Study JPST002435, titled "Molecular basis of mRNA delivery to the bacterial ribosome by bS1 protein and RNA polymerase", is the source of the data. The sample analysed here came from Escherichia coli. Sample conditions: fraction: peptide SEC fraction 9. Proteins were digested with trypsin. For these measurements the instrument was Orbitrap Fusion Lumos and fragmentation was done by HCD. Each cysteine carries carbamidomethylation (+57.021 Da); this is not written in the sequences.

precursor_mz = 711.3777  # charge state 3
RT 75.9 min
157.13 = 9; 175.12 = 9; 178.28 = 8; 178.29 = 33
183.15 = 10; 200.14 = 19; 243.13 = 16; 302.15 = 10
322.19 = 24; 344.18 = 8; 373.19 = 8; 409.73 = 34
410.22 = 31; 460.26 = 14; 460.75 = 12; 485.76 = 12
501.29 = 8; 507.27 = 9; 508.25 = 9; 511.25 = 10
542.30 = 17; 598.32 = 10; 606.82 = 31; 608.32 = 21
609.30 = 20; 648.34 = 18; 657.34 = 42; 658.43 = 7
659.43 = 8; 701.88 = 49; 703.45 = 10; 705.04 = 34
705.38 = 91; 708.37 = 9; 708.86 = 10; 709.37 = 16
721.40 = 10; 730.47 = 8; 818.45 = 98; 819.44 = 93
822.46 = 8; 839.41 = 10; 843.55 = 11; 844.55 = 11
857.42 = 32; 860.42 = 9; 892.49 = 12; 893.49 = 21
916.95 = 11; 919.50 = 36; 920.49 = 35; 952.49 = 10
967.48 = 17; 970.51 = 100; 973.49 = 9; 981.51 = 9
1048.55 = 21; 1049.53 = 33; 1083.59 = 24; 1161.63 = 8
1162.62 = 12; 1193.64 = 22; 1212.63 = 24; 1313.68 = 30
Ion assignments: y1 (175.12); y2 (322.19); y4 (508.25); y5 (609.30); y7 (819.44); y7²⁺ (410.22); y8 (920.49); y8²⁺ (460.75); y9 (1049.53); y10 (1162.62); y18²⁺ (981.51); b3 (302.15); b4 (373.19); b5 (501.29); b9 (857.42); b10 (970.51); b10²⁺ (485.76); b11 (1083.59); b11²⁺ (542.30); b12 (1212.63); b12²⁺ (606.82); b13 (1313.68); b13²⁺ (657.34); b9-H2O (839.41); b10-H2O (952.49); b13-H2O²⁺ (648.34); prec-H2O³⁺ (705.38); int(AK) (200.14); int(IE) (243.13); int(IET) (344.18)
Peptide: GLMAKPDGSIIETPITAN[Deamidated]FR
Reliability: tentative, 55%
Runners-up: GLMAKPDGSIIETPITANFR with an M+1 precursor (doubtful, 30%); none of these (doubtful, 15%)
Protein's organism: Escherichia coli
Neutral mass: 2131.111 Da